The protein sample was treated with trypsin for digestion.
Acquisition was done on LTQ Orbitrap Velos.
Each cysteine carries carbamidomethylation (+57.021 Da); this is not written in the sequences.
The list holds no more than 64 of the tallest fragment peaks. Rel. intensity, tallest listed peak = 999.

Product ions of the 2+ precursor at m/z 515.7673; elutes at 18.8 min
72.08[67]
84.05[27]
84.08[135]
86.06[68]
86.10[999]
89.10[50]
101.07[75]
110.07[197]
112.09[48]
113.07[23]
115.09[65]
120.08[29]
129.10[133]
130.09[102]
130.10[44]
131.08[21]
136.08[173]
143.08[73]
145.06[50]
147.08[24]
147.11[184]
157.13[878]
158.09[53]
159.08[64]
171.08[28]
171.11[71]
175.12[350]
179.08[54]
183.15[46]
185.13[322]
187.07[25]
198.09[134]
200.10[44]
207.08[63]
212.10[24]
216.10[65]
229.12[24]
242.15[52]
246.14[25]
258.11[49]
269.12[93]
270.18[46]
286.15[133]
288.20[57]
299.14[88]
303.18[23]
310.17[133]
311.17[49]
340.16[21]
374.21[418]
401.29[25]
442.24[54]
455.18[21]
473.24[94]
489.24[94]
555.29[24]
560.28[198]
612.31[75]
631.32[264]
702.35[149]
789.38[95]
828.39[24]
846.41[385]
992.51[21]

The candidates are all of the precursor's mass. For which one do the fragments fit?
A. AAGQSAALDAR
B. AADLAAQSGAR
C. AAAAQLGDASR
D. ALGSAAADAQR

Answer: D
Matched b and y fragment ions: 3 for A, 4 for B, 2 for C and 11 for D.

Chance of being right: 99%
Assigned peaks: Imm-L/I (86.10); a2 (157.13); y3 (374.21); y9 (846.41); y1 (175.12); b2 (185.13); y6 (631.32); y5 (560.28); y7 (702.35); int GSA-H2O (198.09); y2-NH3 (286.15); y8 (789.38); y4 (489.24); Imm-Q (101.07); int AA (143.08); int LG (171.11); int AA-CO (115.09); int GSA (216.10); int SA (159.08); y1-NH3 (158.09); b3 (242.15); int GS (145.06); int AAD (258.11); b4-H2O (311.17); Imm-R-NH3 (112.09); int AQ (200.10); Imm-Q-NH3 (84.05); int AD (187.07); y9-H2O (828.39); y2 (303.18); int SA-CO (131.08)